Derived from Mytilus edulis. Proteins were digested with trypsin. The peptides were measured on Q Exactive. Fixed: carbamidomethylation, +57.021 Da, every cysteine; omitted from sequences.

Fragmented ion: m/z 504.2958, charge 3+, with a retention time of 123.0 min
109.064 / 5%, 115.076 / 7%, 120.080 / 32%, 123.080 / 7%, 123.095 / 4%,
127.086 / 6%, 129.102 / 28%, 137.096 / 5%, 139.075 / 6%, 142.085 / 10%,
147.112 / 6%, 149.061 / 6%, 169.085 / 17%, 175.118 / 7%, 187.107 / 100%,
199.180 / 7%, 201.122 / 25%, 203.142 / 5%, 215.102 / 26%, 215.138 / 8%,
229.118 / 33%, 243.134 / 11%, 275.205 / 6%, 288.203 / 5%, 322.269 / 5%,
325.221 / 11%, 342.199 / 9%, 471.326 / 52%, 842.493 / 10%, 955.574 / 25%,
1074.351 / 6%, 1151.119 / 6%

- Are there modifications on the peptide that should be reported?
  Modifications to report: none.

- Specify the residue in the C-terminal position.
  Lysine, K.

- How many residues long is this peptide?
  The peptide is 13 residues long.

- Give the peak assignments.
  a(2) = 187.107, y(4) = 471.326, internal-VE = 229.118, y(1)-H2O = 129.102, b(2) = 215.102, internal-VE-CO = 201.122, y(8) = 955.574, internal-EL = 243.134, internal-PVK = 325.221, y(7) = 842.493, internal-VEL = 342.199, internal-EL-CO = 215.138, y(1) = 147.112, y(2) = 275.205

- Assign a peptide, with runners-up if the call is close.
  DVVELLEEIPVKK (prob. 99%)

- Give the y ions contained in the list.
  y1, y2, y4, y7 and y8.

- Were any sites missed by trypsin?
  Cleavage did not occur after K12; the total is 1.

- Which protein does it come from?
  Peptidase M60 domain-containing protein (MEDL_24030, A0A8S3RKI2), residues 129 to 141.

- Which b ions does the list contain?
  b2.